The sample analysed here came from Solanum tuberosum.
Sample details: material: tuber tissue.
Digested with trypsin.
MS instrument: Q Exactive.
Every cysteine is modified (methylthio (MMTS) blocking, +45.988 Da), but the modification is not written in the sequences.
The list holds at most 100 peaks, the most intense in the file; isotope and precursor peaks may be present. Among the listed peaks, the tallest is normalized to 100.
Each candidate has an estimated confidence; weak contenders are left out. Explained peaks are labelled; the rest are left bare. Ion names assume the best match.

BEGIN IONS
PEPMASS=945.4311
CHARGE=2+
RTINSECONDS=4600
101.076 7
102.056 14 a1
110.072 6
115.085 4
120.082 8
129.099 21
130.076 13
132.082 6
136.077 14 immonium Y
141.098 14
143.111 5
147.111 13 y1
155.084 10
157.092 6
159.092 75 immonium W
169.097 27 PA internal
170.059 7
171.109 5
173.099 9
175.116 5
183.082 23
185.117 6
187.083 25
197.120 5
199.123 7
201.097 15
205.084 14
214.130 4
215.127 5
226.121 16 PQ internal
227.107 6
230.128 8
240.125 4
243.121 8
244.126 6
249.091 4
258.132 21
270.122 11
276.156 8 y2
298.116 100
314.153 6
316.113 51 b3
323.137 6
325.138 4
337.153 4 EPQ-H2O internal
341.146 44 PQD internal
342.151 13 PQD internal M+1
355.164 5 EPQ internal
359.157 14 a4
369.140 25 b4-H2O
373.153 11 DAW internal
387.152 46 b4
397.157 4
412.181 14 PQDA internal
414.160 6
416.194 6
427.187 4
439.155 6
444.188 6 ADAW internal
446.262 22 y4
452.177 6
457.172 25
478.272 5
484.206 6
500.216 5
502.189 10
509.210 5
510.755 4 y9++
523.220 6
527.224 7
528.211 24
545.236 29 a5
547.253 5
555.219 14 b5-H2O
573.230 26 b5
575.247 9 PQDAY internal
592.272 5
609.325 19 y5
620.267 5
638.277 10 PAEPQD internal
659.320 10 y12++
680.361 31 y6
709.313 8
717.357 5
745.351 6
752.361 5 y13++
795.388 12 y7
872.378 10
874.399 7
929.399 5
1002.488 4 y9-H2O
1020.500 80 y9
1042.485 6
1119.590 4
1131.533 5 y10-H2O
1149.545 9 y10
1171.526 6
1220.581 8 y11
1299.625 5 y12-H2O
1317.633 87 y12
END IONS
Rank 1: EADAWPAEPQDAYGLEK
P(correct): 0.99
Runners-up: none found
Mods: none | Precursor mass error: -0.1 ppm | Intensity explained: 56% | Bonds covered: 12 of 16 | Neutral mass: 1888.848 Da